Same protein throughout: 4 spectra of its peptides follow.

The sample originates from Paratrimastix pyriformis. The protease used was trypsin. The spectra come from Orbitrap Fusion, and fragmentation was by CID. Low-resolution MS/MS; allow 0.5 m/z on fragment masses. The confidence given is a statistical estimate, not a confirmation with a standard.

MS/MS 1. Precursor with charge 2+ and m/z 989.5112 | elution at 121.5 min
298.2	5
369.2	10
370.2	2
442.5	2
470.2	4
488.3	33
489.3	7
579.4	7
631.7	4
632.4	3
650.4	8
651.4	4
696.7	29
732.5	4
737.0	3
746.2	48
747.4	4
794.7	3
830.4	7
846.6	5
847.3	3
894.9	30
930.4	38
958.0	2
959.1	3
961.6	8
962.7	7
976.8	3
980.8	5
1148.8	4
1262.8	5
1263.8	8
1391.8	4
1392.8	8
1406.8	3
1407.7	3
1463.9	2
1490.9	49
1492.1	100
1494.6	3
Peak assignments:
442.5 b2
470.2 y5-H2O
488.3 y5
489.3 y5 M+1
579.4 b3
632.4 b4-H2O
650.4 b4
651.4 b4 M+1
696.7 b10^2
746.2 b11^2
846.6 b6
894.9 b14^2
930.4 b15^2
961.6 b7
980.8 precursor-H2O^2
1262.8 b9
1391.8 b10
1490.9 b11
Best match: (tmt)-VLHAPVDWDEVPAEAT 0.99

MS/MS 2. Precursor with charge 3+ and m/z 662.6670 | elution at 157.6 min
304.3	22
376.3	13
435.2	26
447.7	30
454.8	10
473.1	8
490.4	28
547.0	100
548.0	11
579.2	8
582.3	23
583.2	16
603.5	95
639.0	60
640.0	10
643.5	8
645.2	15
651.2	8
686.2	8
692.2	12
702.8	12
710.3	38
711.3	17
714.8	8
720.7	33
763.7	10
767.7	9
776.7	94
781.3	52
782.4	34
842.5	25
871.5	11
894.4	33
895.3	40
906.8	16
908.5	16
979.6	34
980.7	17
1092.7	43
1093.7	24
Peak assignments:
304.3 y2
435.2 y3
447.7 y7^2
454.8 b6^2
490.4 b7^2
547.0 b8^2
582.3 y4
603.5 b9^2
639.0 b10^2
702.8 b11^2
710.3 y5
711.3 y5 M+1
776.7 b12^2
781.3 y6
894.4 y7
906.8 b14^2
908.5 b6
979.6 b7
980.7 b7 M+1
1092.7 b8
1093.7 b8 M+1
Best match: (tmt)-FGEETDAIIAQFMER 0.99

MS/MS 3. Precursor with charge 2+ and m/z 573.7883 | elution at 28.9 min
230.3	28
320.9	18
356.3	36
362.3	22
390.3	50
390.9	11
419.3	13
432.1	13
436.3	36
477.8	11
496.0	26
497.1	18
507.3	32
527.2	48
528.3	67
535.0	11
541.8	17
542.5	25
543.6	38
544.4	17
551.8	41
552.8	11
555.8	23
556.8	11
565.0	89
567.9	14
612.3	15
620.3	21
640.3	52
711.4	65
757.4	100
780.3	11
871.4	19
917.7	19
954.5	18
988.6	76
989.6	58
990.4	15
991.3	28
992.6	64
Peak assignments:
356.3 b4^2
362.3 a1
390.3 b1
436.3 y3
507.3 y4
527.2 b2
565.0 precursor-H2O^2
612.3 a3
620.3 y5
640.3 b3
711.4 b4
757.4 y6
871.4 b5
954.5 b6-H2O
Best match: (tmt)-C(cam)HLAC(cam)TR 0.98

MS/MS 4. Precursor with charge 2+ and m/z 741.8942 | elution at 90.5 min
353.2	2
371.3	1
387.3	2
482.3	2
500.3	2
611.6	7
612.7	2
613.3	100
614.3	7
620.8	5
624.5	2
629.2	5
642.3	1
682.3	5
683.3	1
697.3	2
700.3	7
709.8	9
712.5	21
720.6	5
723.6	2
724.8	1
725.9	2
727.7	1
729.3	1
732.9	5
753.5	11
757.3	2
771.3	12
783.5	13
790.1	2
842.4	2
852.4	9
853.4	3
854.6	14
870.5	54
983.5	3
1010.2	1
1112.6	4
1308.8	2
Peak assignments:
353.2 b3-H2O
371.3 b3
387.3 y3
482.3 b4-H2O
613.3 y5
614.3 y5 M+1
620.8 y11^2
629.2 b5
682.3 b6-H2O
700.3 b6
712.5 y6
732.9 precursor-H2O^2
771.3 b7
783.5 y7
852.4 b8-H2O
854.6 y8
870.5 b8
983.5 y9
1112.6 y10
1308.8 b12
Best match: ELQEEAAVPELVR 0.99

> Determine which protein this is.
4-alpha-glucanotransferase (PAPYR_1866, A0ABQ8UTR8).

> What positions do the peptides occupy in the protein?
CHLACTR (132-138), VLHAPVDWDEVPAEAT (268-283), ELQEEAAVPELVR (499-511), FGEETDAIIAQFMER (689-703).

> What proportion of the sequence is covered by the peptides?
They cover 51 of 1027 residues (5%).